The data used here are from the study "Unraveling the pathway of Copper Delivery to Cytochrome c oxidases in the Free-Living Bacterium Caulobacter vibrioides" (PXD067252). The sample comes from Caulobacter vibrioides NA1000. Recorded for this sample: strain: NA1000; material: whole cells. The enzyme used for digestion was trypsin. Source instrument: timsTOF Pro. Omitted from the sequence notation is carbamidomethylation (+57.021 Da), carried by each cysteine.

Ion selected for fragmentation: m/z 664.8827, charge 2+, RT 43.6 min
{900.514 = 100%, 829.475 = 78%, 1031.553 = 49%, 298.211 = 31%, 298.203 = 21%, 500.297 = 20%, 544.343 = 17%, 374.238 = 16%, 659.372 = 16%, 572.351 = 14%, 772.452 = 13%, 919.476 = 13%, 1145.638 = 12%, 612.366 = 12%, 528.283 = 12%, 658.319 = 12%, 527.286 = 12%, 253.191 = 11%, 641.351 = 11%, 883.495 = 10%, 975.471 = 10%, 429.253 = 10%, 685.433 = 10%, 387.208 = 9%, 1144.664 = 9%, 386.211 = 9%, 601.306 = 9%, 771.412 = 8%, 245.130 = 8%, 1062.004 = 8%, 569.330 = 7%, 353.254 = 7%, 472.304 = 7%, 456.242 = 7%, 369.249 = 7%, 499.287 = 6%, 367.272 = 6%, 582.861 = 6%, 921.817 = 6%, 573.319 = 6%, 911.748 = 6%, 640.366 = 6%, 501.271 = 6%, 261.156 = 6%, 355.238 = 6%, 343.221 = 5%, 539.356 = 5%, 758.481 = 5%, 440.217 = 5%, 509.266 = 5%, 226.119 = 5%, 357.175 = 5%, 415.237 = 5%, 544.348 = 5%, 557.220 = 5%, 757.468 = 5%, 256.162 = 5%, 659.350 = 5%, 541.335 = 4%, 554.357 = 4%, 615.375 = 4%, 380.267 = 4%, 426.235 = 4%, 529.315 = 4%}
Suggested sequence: ALLMAGLDGIINK, 0.99
Mods: none
Calculated mass: 1327.7534 Da
Bond coverage: 8 of 12
Species: Caulobacter vibrioides
Measured neutral mass: 1327.751 Da
Cleavage: one end was not made by the enzyme
Peak annotations:
{900.514 = 100% [y9+], 829.475 = 78% [y8+], 1031.553 = 49% [y10+], 298.211 = 31% [b3+], 298.203 = 21% [?], 500.297 = 20% [b5+], 544.343 = 17% [y5+], 374.238 = 16% [y3+], 659.372 = 16% [y6+], 572.351 = 14% [?], 772.452 = 13% [y7+], 919.476 = 13% [?], 1145.638 = 12% [?], 612.366 = 12% [?], 528.283 = 12% [?], 658.319 = 12% [?], 527.286 = 12% [?], 253.191 = 11% [?], 641.351 = 11% [y6-H2O+], 883.495 = 10% [y9-NH3+], 975.471 = 10% [?], 429.253 = 10% [b4+], 685.433 = 10% [?], 387.208 = 9% [?], 1144.664 = 9% [?], 386.211 = 9% [?], 601.306 = 9% [?], 771.412 = 8% [?], 245.130 = 8% [int. LM], 1062.004 = 8% [?], 569.330 = 7% [?], 353.254 = 7% [?], 472.304 = 7% [?], 456.242 = 7% [?], 369.249 = 7% [?], 499.287 = 6% [?], 367.272 = 6% [?], 582.861 = 6% [?], 921.817 = 6% [?], 573.319 = 6% [?], 911.748 = 6% [?], 640.366 = 6% [?], 501.271 = 6% [?], 261.156 = 6% [y2+], 355.238 = 6% [?], 343.221 = 5% [?], 539.356 = 5% [?], 758.481 = 5% [?], 440.217 = 5% [?], 509.266 = 5% [?], 226.119 = 5% [?], 357.175 = 5% [int. AGLD], 415.237 = 5% [y8++], 544.348 = 5% [?], 557.220 = 5% [?], 757.468 = 5% [?], 256.162 = 5% [?], 659.350 = 5% [?], 541.335 = 4% [?], 554.357 = 4% [?], 615.375 = 4% [?], 380.267 = 4% [?], 426.235 = 4% [?], 529.315 = 4% [?]}